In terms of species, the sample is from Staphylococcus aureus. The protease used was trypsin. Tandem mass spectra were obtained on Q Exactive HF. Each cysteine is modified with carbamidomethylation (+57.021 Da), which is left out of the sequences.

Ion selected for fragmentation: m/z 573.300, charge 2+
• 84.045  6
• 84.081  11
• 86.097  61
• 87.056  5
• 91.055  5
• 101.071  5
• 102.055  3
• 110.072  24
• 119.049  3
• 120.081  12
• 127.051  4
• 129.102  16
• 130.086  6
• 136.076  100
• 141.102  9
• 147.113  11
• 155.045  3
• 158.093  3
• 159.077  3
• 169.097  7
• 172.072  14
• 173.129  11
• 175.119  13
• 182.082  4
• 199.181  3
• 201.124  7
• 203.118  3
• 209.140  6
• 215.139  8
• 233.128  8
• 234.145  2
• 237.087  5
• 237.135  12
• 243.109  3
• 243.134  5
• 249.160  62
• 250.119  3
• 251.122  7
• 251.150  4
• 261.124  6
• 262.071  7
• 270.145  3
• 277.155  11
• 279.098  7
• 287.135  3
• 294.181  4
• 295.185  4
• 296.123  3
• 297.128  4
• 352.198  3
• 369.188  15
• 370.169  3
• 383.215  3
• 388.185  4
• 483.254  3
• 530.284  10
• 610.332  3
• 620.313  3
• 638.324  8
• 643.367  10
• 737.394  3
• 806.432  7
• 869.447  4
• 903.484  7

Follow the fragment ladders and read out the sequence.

The precursor m/z of 573.300 at charge 2+ translates to a neutral mass of 1144.585 Da.

For the y series, read from the C-terminus and start from water plus a proton (19.018):
y1 175.119: +156.101 = R
y3 383.215: +208.096 = maybe A + H; order not shown
y4 530.284: +147.069 = F
y5 643.367: +113.083 = L/I
y6 806.432: +163.065 = Y
y7 903.484: +97.052 = P
Final y -> MH+: 242.11 = maybe E + L/I, or N + Q; order not shown

b series (read from the N-terminus; start 1.007, a proton):
b2 172.072: +171.065 = maybe G + N; order not shown
b3 243.109: +71.037 = A

What the steps support is [gap 171.065]APYLF[gap 208.096]R; they leave the rest open. Any L could be I.

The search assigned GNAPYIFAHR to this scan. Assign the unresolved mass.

171.065: GN, 171.064 by calculation
208.096: AH, 208.096 by calculation
The whole peptide comes to 1144.578 Da, against 1144.585 measured.

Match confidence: 90%
Assignments: imm Y = 136.076, int(YI-CO) = 249.160, imm L/I = 86.097, imm H = 110.072, b2 = 172.072, y1 = 175.119, imm F = 120.081, int(YI) = 277.155, y5 = 643.367, y4 = 530.284, int(AP-CO) = 141.102, int(PY-CO) = 233.128, int(AP) = 169.097, y6 = 806.432, y7 = 903.484, int(PY) = 261.124, imm N = 87.056, b2-NH3 = 155.045, y3 = 383.215, y1-NH3 = 158.093, b3 = 243.109